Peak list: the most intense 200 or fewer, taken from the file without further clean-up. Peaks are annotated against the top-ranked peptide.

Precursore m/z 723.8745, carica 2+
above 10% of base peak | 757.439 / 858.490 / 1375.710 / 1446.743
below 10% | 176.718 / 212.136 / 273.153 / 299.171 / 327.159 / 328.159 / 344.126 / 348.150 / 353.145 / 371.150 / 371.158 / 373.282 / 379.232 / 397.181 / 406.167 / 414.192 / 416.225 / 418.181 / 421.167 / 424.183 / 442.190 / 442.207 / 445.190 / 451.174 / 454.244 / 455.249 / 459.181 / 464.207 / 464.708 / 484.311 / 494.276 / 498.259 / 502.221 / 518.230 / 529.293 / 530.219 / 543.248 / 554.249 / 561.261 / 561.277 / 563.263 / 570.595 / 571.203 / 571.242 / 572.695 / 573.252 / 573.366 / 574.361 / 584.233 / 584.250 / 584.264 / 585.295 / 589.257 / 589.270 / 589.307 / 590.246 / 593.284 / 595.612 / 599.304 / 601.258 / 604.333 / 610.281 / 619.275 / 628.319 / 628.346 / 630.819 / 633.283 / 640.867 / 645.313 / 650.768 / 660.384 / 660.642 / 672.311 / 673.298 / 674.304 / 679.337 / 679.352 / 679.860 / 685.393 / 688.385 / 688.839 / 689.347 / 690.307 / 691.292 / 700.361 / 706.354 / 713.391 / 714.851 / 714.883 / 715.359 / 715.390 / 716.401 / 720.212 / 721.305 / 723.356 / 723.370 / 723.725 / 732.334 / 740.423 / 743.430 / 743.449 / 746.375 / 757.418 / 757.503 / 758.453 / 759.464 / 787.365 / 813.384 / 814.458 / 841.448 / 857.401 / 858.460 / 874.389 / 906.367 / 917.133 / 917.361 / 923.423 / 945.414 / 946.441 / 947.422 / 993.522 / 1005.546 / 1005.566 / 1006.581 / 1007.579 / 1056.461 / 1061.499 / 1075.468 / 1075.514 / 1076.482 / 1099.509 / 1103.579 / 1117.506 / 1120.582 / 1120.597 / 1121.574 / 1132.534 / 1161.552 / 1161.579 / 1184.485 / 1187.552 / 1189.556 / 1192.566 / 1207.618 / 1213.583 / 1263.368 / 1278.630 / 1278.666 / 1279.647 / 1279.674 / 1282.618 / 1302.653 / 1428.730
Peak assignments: 373.282 [y3], 573.366 [y5], 660.384 [y6], 757.439 [y7], 379.232 [y7^2], 858.490 [y8], 1005.566 [y9], 1120.582 [y10], 1207.618 [y11], 1278.666 [y12], 1375.710 [y13], 327.159 [b4], 442.190 [b5], 589.257 [b6], 690.307 [b7], 787.365 [b8], 874.389 [b9], 945.414 [b10], 1187.552 [b12], 484.311 [y4-H2O], 740.423 [y7-NH3], 841.448 [y8-NH3], 494.276 [y9-H2O^2], 1103.579 [y10-NH3], 630.819 [y12-H2O^2], 679.352 [y13-H2O^2], 424.183 [b5-H2O], 571.242 [b6-H2O], 672.311 [b7-H2O], 1056.461 [b11-H2O], 1282.618 [b13-H2O], 212.136 [a3], 299.171 [a4], 561.261 [a6], 714.883 [precursor-H2O^2], 1446.743 [precursor], 371.158 [int PASD], 421.167 [int ASDF], 619.275 [int PASDFT], 679.860 [y13-H2O^2 13C], 715.390 [precursor-H2O^2 13C], 1279.674 [y12 13C]
Match: APASDFTPSAEIIK
Reliability: 99%
Next best: none found
PTMs: none
Share of listed intensity explained: 68%
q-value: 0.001
From protein: Peptidase M28 domain-containing protein (CC_2840, Q9A4J1)
Protein positions: 44-57
Species: Caulobacter vibrioides
Observed mass: 1445.734 Da
Cleavage: one end was not made by the enzyme

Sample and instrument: This sample is of Caulobacter vibrioides origin. Recorded for this sample: material: whole cells (total protein fraction). Proteolysis was carried out with trypsin. Acquisition was done on timsTOF Pro.